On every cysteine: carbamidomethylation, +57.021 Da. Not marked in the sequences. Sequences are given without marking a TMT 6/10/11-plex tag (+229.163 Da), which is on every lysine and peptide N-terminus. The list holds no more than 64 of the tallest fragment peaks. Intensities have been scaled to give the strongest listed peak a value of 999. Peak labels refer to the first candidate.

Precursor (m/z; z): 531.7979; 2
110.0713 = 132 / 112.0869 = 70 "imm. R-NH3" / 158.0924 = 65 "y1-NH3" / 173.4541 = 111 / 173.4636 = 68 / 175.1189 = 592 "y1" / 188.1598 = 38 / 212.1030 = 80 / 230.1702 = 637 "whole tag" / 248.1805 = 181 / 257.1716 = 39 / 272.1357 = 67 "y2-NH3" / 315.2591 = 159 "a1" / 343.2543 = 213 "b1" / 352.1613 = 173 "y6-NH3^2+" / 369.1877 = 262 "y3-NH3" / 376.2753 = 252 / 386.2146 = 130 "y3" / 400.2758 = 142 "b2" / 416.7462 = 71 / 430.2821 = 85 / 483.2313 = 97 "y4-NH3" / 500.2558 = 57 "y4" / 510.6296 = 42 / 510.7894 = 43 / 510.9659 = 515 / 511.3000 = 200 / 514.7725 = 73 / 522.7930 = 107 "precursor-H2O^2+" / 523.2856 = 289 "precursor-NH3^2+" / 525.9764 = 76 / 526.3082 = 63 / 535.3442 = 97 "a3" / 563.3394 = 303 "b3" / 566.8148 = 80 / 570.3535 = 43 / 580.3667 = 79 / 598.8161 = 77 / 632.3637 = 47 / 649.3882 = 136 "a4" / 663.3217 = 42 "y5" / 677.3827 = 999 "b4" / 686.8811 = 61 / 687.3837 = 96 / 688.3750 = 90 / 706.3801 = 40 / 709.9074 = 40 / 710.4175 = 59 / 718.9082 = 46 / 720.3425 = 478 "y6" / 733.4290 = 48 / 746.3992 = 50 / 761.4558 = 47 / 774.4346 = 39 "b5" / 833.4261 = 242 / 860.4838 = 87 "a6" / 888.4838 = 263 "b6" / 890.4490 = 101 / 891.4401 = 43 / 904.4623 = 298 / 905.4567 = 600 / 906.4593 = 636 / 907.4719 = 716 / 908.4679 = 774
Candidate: LGYNPNR
Estimated probability: 99%
PTMs: only the fixed ones
Molecular formula: C44[13C]4H76N13[15N]O13
Precursor mass error: -0.8 ppm
Share of listed intensity explained: 46%
Backbone bonds with an ion: 6 of 6
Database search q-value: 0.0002
From protein: Adenylate kinase 8 (AK8, Q96MA6)
Residues whose order the peaks leave open: none

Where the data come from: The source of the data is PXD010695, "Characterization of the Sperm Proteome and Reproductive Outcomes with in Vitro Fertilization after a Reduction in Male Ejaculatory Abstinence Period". The analysed material came from Homo sapiens. Sample details: material: sperm from semen; clinical group: normal. The protease used was trypsin. How were the spectra acquired? On Orbitrap Fusion, using HCD.